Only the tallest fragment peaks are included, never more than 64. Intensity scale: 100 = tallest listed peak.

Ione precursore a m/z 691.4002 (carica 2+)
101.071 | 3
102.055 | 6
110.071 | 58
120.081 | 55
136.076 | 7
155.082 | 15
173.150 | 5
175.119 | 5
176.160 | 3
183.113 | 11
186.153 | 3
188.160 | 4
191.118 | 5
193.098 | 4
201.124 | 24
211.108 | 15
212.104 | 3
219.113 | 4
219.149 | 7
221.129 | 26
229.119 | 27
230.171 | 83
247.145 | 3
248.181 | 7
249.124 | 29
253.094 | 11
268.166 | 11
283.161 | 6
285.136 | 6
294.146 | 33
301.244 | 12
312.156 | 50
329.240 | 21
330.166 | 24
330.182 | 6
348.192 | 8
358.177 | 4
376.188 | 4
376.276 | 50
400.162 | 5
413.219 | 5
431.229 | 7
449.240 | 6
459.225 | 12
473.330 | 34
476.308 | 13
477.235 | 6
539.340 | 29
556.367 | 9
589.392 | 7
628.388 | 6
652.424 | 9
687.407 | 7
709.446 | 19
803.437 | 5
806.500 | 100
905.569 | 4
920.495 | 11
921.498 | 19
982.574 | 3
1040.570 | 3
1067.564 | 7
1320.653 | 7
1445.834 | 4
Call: EVTFVPGLYK(tmt) - secure
Modified residues: a TMT 6/10/11-plex tag on K10 | Chemical formula: C64[13C]4H105N12[15N]O17 | Calculated mass: 1380.7856 Da | Matched intensity: 64% | Observed mass: 1380.786 Da | Residues the ladder does not order: E1-V2
Peak identities: a1 at 102.055, immonium F at 120.081, immonium Y at 136.076, internal-PG at 155.082, a2 at 201.124, b2-H2O at 211.108, internal-FV-CO at 219.149, internal-TF-CO at 221.129, b2 at 229.119, whole tag at 230.171, internal-FV at 247.145, internal-TF at 249.124, internal-PGL at 268.166, b3-H2O at 312.156, b3 at 330.166, internal-VTF-H2O at 330.182, internal-VTF at 348.192, y1 at 376.276, internal-PGLY at 431.229, a4 at 449.240, b4-H2O at 459.225, b4 at 477.235, y2 at 539.340, y3 at 652.424, y4 at 709.446, y5 at 806.500, y6 at 905.569

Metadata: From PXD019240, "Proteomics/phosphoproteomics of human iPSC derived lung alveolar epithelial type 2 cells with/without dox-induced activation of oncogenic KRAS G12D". Source organism: Homo sapiens. Experimental condition: strain: iPSC line with NKX2-1 GFP and SFTPC tdTomato reporters; material: iPSC-derived alveolar epithelial type 2 cells; genotype: doxycycline-inducible KRAS G12D in AAVS1; extract: whole proteome; tmt mix: doxycycline vs vehicle. Enzymatic digestion was performed using trypsin. Which instrument? Q Exactive HF-X. Processing: isotope clusters collapsed and converted to charge 1; other peaks left as measured.